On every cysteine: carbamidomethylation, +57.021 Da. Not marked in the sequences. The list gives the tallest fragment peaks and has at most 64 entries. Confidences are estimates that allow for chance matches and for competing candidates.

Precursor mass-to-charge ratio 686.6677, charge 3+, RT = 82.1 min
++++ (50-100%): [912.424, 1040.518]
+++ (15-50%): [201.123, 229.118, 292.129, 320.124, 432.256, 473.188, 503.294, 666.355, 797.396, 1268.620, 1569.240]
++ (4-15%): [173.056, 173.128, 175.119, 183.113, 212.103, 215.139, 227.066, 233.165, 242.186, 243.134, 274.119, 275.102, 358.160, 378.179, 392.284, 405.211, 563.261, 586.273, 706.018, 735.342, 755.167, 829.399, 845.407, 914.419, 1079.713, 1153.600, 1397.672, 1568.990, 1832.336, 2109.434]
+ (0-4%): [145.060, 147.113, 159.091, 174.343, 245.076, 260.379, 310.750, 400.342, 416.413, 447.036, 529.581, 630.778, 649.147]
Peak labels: 175.119 y1+ +R, 432.256 y4+ +SLG, 503.294 y5+ +A, 666.355 y6+ +Y, 797.396 y7+ +M, 912.424 y8+ +D, 1040.518 y9+ +K, 1153.600 y10+ +L, 1268.620 y11+ +D, 1397.672 y12+ +E, 173.056 b2+ +DG, 320.124 b3+ +F, 145.060 a2+, 292.129 a3+, 173.128 internal SL-CO, 183.113 internal SL-H2O, 201.123 internal SL, 215.139 internal IE-CO, 227.066 internal ED-H2O, 229.118 internal ID, 242.186 internal LK, 243.134 internal IE, 245.076 internal ED, 358.160 internal DIE, 473.188 internal DIED
First choice: DGFIDIEDLKDMYASLGR
Confidence: near certain
Modifications: none; Precursor error: +1.8 ppm; Bonds covered: 12 of 17; Taxon: Schistosoma mansoni

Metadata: This sample is of Schistosoma mansoni origin. Recorded for this sample: material: esophageal fragment; time: adult, 45 days after mouse infection. The proteins were cleaved with trypsin.